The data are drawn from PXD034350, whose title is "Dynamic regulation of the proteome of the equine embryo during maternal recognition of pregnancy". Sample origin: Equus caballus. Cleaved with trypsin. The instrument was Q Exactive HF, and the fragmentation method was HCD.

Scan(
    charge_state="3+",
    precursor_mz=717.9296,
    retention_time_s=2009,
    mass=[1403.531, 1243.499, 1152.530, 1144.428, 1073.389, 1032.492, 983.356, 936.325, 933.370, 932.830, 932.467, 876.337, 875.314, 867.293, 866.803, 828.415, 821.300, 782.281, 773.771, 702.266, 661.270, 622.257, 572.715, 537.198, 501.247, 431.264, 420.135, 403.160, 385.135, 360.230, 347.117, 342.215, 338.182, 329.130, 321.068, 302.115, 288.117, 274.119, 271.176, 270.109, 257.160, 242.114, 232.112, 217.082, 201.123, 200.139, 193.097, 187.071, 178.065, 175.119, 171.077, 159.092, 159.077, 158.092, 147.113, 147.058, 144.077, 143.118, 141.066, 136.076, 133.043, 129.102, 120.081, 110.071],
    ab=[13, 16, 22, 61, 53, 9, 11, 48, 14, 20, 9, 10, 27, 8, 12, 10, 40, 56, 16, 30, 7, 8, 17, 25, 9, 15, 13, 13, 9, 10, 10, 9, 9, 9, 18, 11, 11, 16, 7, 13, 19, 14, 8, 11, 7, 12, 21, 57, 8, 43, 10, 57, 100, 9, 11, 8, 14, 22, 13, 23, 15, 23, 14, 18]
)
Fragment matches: 159.077 is a(2), 1144.428 is y(8), 159.092 is immonium W, 187.071 is b(2), 782.281 is y(11)(2+), 1073.389 is y(7), 936.325 is y(6), 175.119 is y(1), 821.300 is y(5), 702.266 is y(10)(2+), 875.314 is y(12)(2+), 537.198 is y(7)(2+), 136.076 is immonium Y, 932.830 is y(13)(2+), 110.071 is immonium H, 321.068 is internal-C(+57.02)C(+57.02), 572.715 is y(8)(2+), 1243.499 is y(9), 773.771 is y(11)-NH3(2+), 274.119 is internal-DW-CO, 133.043 is immonium C(cam), 420.135 is internal-C(+57.02)C(+57.02)V, 270.109 is b(3)-H2O, 1403.531 is y(10), 403.160 is internal-TDW, 866.803 is y(12)-NH3(2+), 217.082 is internal-TD, 288.117 is b(3), 302.115 is internal-DW, 983.356 is y(14)(2+), 347.117 is internal-WC(+57.02), 338.182 is y(2), 385.135 is b(4)-H2O, 158.092 is y(1)-NH3, 501.247 is y(3), 622.257 is y(9)(2+), 661.270 is y(4)
Candidate sequences:
#1 DATDWC(+57.02)C(+57.02)VAHDC(+57.02)C(+57.02)YYR 99%
Elemental formula: C88H122N26O30S4
Monoisotopic mass: 2150.7703 Da
Matched intensity: 73%
Bonds covered: 14 of 15